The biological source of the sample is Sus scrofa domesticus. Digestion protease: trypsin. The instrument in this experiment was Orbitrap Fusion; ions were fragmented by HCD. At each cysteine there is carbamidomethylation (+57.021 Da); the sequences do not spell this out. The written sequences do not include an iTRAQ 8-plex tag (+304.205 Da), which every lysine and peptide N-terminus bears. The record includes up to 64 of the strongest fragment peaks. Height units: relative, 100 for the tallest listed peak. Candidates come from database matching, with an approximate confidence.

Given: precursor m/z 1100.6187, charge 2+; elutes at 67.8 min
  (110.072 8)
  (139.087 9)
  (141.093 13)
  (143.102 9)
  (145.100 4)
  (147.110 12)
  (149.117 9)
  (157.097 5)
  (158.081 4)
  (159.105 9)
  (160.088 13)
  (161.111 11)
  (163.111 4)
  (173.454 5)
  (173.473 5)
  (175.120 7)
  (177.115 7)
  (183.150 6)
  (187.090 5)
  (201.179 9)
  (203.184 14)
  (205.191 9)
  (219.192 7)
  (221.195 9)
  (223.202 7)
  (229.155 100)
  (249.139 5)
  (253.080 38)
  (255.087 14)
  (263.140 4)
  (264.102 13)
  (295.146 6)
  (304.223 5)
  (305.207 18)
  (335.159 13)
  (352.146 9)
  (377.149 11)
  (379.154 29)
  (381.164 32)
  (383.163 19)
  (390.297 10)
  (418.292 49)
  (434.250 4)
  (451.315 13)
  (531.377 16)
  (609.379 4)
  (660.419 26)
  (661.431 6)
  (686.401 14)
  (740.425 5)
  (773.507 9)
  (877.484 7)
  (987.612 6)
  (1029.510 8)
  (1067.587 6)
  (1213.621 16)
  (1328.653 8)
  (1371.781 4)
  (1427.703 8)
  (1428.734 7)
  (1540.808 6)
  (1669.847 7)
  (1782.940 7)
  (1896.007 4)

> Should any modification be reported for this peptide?
Negative.

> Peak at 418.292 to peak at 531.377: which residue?
The gap comes to 113.085. The residue that fits is leucine or isoleucine (L/I), residue mass 113.084.

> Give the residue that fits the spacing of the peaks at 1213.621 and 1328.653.
The match is aspartate (D): gap 115.032, residue mass 115.027.

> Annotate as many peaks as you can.
175.120 is y1 +R | 1029.510 is y9 | 1213.621 is y11 +AI | 1328.653 is y12 +D | 1427.703 is y13 +V | 1540.808 is y14 +I | 1669.847 is y15 +E | 1782.940 is y16 +I | 418.292 is b1 +I | 531.377 is b2 +I | 660.419 is b3 +E | 773.507 is b4 +I | 987.612 is b6 +VD | 390.297 is a1 | 110.072 is immonium H

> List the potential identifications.
IIEIVDAITTTAQSHQR
Confidence: 99%

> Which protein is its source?
ATP-dependent 6-phosphofructokinase, muscle type (PFKM, Q2HYU2), residues 185 to 201; number of other genes with the same peptide: 3.

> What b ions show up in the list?
b1, b2, b3, b4 and b6.

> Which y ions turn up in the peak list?
y1, y9, y11, y12, y13, y14, y15 and y16.